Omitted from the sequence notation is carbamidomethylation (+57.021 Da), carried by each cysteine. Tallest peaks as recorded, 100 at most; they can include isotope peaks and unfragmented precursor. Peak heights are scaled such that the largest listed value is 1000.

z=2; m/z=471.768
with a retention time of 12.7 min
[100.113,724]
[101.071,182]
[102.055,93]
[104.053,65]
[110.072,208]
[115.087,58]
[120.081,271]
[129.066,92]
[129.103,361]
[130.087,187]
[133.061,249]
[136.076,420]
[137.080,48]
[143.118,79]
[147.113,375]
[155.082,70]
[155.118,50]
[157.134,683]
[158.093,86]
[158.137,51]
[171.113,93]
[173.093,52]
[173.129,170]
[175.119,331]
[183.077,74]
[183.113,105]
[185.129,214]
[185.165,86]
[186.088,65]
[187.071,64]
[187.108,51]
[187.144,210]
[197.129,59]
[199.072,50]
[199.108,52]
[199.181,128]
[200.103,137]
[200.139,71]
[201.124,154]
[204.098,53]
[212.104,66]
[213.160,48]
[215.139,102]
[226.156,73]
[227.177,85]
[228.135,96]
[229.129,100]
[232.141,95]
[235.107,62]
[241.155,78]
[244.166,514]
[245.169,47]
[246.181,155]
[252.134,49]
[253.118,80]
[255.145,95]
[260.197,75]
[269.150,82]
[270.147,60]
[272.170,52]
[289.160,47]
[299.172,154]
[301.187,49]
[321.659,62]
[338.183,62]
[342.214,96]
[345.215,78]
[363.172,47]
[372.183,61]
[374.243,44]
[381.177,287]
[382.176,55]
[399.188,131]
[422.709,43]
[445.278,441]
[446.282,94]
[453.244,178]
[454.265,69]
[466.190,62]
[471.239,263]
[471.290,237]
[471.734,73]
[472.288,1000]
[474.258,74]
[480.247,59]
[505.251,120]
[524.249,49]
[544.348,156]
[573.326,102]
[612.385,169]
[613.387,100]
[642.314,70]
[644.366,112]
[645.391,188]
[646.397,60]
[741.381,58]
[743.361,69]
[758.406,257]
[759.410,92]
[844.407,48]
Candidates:
1. ALNAVETPK, 0.99
Intensity explained: 25%
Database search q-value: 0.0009
Measured neutral mass: 941.521 Da
Marked peaks: 147.113 -> y1 | 244.166 -> y2 | 345.215 -> y3 | 474.258 -> y4 | 573.326 -> y5 | 644.366 -> y6 | 758.406 -> y7 | 185.129 -> b2 | 299.172 -> b3 | 129.103 -> y1-H2O | 130.087 -> y1-NH3 | 226.156 -> y2-H2O | 741.381 -> y7-NH3 | 157.134 -> a2 | 102.055 -> imm. E | 158.137 -> a2 M+1 | 245.169 -> y2 M+1 | 759.410 -> y7 M+1

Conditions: Source species: Arabidopsis thaliana. Sample conditions: material: anthers; time: flower stage 12-15; genotype: wild type; extract: anti-FLAG immunoprecipitation. The digestion used trypsin. Note that the data were acquired on LTQ with HCD fragmentation.